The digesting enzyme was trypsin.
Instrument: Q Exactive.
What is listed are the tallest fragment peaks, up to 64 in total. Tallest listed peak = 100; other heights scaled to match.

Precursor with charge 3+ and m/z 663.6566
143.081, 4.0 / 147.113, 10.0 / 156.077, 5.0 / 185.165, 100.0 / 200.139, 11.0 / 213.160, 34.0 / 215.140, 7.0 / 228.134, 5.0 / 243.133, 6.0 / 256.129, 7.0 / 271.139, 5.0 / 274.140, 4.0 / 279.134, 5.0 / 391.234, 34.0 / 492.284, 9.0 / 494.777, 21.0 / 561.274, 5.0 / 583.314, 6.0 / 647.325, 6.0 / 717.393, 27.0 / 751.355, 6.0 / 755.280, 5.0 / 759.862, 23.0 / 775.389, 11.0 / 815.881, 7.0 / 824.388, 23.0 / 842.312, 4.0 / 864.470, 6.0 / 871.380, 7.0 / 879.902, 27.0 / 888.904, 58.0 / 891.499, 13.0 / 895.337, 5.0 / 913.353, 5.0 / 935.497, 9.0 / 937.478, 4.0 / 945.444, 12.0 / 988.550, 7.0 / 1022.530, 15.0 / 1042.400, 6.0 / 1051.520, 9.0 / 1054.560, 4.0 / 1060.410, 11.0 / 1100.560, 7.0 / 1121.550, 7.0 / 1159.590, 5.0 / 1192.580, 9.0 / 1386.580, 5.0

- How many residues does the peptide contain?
  A total of 18 residues.

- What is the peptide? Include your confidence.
  - VIEEGGMNHSAFPQTPFK - 99%

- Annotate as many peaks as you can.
  y1+ = 147.11, a2+ = 185.17, b2+ = 213.16, int(IE-CO) = 215.14, int(IE) = 243.13, y3+ = 391.23, y4+ = 492.28, y6+ = 717.39, y14-NH3++ = 751.36, y14++ = 759.86, y15++ = 824.39, y7+ = 864.47, y16-H2O++ = 879.90, y16++ = 888.90, y8+ = 935.50, y17++ = 945.44, y9+ = 1022.53, y10+ = 1159.59

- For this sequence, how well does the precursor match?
  The theoretical value, m/z 663.6560, yields a relative error of +0.9 ppm.

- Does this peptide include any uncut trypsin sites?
  No.

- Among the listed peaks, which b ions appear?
  b2.

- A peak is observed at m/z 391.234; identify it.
  m/z 391.234: y3+, the last 3 residues (PFK), charge 1+.